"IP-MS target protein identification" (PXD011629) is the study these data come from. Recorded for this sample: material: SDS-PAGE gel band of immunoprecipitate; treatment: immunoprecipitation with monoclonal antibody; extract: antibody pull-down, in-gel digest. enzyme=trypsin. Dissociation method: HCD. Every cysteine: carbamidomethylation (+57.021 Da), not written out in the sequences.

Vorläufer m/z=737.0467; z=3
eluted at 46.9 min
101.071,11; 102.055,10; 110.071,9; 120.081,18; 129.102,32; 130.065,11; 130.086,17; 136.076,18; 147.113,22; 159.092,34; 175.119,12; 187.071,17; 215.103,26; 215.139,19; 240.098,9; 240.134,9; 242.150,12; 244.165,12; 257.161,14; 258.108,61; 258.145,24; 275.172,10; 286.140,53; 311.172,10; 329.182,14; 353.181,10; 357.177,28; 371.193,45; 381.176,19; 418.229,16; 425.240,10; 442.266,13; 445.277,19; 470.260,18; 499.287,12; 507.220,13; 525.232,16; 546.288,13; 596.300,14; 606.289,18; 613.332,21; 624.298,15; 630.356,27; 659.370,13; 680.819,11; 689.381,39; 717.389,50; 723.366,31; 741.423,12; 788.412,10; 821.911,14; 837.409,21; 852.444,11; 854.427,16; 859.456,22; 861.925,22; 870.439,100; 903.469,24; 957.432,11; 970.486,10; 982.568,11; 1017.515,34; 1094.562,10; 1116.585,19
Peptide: VDAALPPGEGSVVNWSGQGLQK
Certainty: 0.99
Close rivals: nothing close
Modifications: none | Elemental formula: C97H153N27O32 | Monoisotopic mass: 2208.1175 Da | Precursor mass error: +0.4 ppm | Explained intensity: 63% | Bonds covered: 13 of 21 | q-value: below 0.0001 | Protein's organism: Homo sapiens
Assignments:
mz,ion
147.11,y1
275.17,y2
445.28,y4
630.36,y6
717.39,y7
903.47,y8
1017.52,y9
1116.59,y10
821.91,y16 2+
870.44,y17 2+
215.10,b2
286.14,b3
357.18,b4
470.26,b5
129.10,y1-H2O
130.09,y1-NH3
257.16,y2-H2O
613.33,y6-NH3
861.93,y17-NH3 2+
258.15,a3
329.18,a4
442.27,a5
187.07,int DA
242.15,int LQ
258.11,int DAA
371.19,int DAAL
381.18,int PPGE
525.23,int PPGEGS
101.07,Q immonium
102.06,E immonium
159.09,W immonium